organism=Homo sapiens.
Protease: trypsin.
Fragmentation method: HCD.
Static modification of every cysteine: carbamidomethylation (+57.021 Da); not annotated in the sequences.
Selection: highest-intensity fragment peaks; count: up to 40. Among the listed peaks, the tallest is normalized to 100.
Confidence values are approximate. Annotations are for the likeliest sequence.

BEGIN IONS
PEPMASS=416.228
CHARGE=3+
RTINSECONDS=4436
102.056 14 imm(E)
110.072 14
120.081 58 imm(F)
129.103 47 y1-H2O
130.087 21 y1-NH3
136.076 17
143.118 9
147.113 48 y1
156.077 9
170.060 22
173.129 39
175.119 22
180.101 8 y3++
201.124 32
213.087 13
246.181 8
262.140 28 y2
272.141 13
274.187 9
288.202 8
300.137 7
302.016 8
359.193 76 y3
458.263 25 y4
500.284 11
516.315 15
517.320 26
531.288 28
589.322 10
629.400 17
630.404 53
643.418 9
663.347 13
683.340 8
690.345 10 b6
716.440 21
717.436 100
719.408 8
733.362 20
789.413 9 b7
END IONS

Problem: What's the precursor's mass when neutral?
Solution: Computed: 1245.662 Da. Method: (m/z − 1.00728) × 3.

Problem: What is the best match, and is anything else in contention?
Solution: FKVEEGVVPDK (99%)

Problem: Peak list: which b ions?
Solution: b6 and b7.

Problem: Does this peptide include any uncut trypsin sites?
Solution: 1 altogether: after K2.